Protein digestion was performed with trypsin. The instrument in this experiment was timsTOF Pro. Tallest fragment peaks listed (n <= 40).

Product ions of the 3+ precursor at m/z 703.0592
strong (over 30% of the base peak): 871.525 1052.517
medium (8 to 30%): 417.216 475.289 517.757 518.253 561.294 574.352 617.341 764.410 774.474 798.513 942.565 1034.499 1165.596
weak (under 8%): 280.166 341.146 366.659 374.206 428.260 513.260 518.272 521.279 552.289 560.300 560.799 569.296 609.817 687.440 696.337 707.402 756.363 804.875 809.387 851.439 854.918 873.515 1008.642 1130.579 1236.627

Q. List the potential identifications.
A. SRPYLFSNSLAPSIVGASIK
Match confidence: very high

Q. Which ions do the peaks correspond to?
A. {"374.21": "internal PYL", "417.22": "b7-H2O++", "475.29": "y5", "517.76": "b9-H2O++", "518.25": "b9-NH3++", "521.28": "internal PYLF", "574.35": "y6", "609.82": "b11-H2O++", "617.34": "b5", "687.44": "y7", "764.41": "b6", "774.47": "y8", "851.44": "b7", "871.53": "y9", "942.57": "y10", "1034.50": "b9-H2O", "1052.52": "b9", "1165.60": "b10", "1236.63": "b11"}